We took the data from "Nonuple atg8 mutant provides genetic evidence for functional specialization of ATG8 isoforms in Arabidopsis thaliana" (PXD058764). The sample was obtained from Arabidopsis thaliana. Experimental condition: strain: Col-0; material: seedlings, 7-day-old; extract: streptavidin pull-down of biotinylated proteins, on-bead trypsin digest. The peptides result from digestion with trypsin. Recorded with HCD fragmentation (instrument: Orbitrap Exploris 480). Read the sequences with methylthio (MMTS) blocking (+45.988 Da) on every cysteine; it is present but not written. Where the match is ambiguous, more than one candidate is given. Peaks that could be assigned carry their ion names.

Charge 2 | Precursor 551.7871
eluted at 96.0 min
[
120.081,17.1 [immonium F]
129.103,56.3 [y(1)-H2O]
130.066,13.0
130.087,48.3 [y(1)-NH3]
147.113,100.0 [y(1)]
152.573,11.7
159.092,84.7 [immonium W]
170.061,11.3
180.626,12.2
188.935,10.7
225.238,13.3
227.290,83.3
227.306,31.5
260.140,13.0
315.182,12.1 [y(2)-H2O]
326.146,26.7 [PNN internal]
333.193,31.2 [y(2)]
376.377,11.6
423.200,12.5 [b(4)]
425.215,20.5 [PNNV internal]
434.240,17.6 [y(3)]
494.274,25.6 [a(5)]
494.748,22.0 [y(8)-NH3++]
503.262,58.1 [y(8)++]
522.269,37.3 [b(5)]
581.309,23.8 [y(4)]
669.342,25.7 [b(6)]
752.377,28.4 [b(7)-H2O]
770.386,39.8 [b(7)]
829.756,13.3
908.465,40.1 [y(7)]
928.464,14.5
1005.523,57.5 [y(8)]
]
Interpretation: PPNNVFTWK - very strong, 99%
PTMs: none
Molecular formula: C53H75N13O13
Share of listed intensity explained: 77%
Backbone bonds with an ion: 7 of 8
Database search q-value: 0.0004
Residues whose order the peaks leave open: none